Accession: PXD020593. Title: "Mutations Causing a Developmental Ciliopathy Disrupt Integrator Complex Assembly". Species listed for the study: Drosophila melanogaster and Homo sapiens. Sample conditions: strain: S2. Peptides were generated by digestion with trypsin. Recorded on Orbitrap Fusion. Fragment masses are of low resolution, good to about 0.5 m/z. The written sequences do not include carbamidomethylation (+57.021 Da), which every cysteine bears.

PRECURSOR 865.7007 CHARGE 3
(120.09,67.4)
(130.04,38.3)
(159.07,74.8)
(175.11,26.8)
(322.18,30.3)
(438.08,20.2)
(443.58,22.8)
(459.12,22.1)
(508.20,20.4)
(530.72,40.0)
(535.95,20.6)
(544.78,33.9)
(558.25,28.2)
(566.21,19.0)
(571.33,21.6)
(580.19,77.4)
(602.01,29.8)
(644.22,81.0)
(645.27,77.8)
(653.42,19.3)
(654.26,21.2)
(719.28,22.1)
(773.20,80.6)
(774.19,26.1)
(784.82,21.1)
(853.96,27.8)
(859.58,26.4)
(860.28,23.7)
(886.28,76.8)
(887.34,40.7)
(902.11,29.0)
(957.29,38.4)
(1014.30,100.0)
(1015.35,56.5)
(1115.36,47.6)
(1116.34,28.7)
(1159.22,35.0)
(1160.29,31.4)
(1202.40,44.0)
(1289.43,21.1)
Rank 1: DQGHCGSCWAFSSTGALEGQHFR, probability 99%
Mods: only the fixed ones; Formula: C109H155N35O36S2; Monoisotopic mass: 2594.0815 Da; Precursor mass error: -0.5 ppm; Matched intensity: 80%; Backbone bonds with an ion: 16 of 22; Measured neutral mass: 2594.080 Da
Peak assignments: 120.09 imm(F), 159.07 imm(W), 175.11 y1, 322.18 y2, 438.08 b4, 443.58 y7 2+, 459.12 y3, 544.78 b9 2+, 558.25 y10 2+, 580.19 b10 2+, 602.01 y11 2+, 644.22 y5, 653.42 b11 2+, 719.28 y13 2+, 773.20 y6, 774.19 y6 M+1, 784.82 y21 3+, 859.58 precursor-H2O 3+, 886.28 y7, 887.34 y7 M+1, 902.11 b8, 957.29 y8, 1014.30 y9, 1015.35 y9 M+1, 1115.36 y10, 1116.34 y10 M+1, 1159.22 b10, 1160.29 b10 M+1, 1202.40 y11, 1289.43 y12